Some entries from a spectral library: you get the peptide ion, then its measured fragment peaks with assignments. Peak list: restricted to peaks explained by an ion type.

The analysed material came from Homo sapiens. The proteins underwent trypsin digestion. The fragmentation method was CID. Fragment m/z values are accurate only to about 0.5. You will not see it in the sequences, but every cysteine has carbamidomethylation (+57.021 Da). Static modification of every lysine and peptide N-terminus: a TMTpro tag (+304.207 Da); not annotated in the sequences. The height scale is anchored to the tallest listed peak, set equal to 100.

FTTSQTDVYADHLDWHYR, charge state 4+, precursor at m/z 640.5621
	452.47 : 13.56 "b1"
	553.45 : 9.86 "b2"
	564.59 : 16.40 "y13 3+"
	606.85 : 26.90 "y9 2+"
	688.66 : 54.78 "y10 2+"
	738.19 : 25.71 "y11 2+"
	741.64 : 10.45 "b16 3+ or b4"
	795.62 : 57.34 "y12 2+"
	846.33 : 100.00 "y13 2+"
	869.64 : 5.72 "b5"
	910.33 : 47.89 "y14 2+"
Chance of being right: 99%

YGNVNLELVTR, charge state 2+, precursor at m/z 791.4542
	468.32 : 48.98 "b1"
	488.41 : 55.21 "y4"
	639.64 : 31.32 "b3"
	730.53 : 23.75 "y6"
	738.42 : 27.80 "b4"
	782.87 : 92.09 "precursor-H2O 2+"
	844.59 : 33.24 "y7"
	852.60 : 27.00 "b5"
	965.59 : 24.90 "b6"
	1057.82 : 23.59 "y9"
	1094.75 : 79.95 "b7"
	1114.71 : 100.00 "y10"
	1207.83 : 27.96 "b8"
	1407.94 : 22.96 "b10"
Chance of being right: 99%